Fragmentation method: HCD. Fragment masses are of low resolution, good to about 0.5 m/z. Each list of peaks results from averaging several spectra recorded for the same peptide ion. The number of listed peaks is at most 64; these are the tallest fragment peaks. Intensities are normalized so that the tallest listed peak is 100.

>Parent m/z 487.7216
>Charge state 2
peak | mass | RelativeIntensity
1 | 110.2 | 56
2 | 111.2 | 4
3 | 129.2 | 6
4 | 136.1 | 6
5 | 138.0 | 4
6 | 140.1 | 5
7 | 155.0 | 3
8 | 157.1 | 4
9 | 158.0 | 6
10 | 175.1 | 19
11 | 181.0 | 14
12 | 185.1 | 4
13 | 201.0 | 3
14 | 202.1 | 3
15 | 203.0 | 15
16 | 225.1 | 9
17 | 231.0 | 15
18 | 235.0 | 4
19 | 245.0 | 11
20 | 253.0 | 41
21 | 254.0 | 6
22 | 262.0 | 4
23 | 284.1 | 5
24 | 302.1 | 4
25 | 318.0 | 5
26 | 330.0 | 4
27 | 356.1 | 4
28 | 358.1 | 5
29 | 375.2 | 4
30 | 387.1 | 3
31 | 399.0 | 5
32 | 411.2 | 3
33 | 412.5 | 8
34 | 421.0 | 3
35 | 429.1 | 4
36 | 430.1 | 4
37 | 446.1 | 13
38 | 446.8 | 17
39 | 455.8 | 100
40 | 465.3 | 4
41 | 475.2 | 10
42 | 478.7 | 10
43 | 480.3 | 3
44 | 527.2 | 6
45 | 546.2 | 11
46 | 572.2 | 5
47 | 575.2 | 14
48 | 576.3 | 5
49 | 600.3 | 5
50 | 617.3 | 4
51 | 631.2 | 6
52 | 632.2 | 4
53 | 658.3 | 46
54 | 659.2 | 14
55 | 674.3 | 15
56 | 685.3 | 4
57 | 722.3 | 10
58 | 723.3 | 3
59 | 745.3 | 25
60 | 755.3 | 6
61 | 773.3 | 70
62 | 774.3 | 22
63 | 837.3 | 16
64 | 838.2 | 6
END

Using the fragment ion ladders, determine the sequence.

Precursor m/z = 487.7216, charge = 2+, neutral mass = 973.429 Da.

Take water plus a proton (19.018) as the start and read the y series from the C-terminus:
y1 175.1: +156.1 = R
y2 262.0: +86.9 = S
y3 375.2: +113.2 = L/I
y4 446.1: +70.9 = A
y5 575.2: +129.1 = E
y6 722.3: +147.1 = a mass that would fit F, or M(+15.99)
y7 837.3: +115.0 = D
Going from the last y ion to the whole peptide (MH+): 137.1 = H

The b series goes from the N-terminus, and its starting value is a proton (1.007):
b2 253.0: +252.0 = a gap that could be D + H
b? 600.3: +347.3 = an unresolved gap
Delta mass, final b ion to full peptide (MH+ minus water): 356.1 = an unresolved gap

So far the sequence reads HD[gap 147.1]EALSR, with masses in place of the unread parts. L = Leu or Ile.

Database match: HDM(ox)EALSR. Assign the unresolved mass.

- M(ox): calculated 147.035, observed 147.1
Whole peptide: calculated 973.429 Da, measured 973.429.

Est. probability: 99%
Identified fragments: {"157.1": "y1-H2O", "158.0": "y1-NH3", "175.1": "y1", "225.1": "a2", "235.0": "b2-H2O", "245.0": "y2-NH3", "253.0": "b2", "262.0": "y2", "358.1": "y3-NH3", "375.2": "y3", "446.1": "y4", "478.7": "precursor-H2O²⁺", "575.2": "y5", "576.3": "y5 isotope", "600.3": "b5", "722.3": "y6", "723.3": "y6 isotope", "837.3": "y7", "838.2": "y7 isotope"}